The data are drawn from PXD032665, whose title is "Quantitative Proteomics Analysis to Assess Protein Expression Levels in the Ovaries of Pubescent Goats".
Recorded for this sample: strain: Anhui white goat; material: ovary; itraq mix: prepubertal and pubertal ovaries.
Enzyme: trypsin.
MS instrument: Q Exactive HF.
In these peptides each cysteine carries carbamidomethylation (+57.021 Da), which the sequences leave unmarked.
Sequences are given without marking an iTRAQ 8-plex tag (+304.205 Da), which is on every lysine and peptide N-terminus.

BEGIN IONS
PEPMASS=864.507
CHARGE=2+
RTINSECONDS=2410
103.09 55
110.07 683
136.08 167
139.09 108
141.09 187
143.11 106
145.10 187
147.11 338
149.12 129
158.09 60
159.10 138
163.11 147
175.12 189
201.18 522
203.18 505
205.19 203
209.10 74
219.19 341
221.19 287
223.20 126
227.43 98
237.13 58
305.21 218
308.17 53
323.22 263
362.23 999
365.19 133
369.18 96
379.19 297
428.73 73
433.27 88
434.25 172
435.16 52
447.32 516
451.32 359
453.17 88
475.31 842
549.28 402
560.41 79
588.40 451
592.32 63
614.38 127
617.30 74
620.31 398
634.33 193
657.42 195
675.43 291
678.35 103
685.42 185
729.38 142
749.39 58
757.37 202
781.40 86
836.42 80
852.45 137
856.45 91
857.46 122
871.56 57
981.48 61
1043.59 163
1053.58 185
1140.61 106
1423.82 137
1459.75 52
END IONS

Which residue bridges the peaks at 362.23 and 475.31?
The gap amounts to 113.08; the matching residue is leucine or isoleucine (L/I) at residue mass 113.08.

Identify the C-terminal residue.
Residue: lysine (K).

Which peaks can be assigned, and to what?
362.23 -> b1, 475.31 -> b2, 447.32 -> a2, 588.40 -> b3, 451.32 -> y1, 675.43 -> b4, 657.42 -> b4-H2O, 1053.58 -> y7, 685.42 -> y3, 136.08 -> imm. Y, 1043.59 -> b8, 614.38 -> y2, 857.46 -> y5, 1140.61 -> y8, 369.18 -> internal PVGD, 560.41 -> a3, 871.56 -> b6

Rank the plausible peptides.
- GIISPVGDAYK [99%]

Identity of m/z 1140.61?
m/z 1140.61 is y8: the last 8 residues (SPVGDAYK), charge 1+.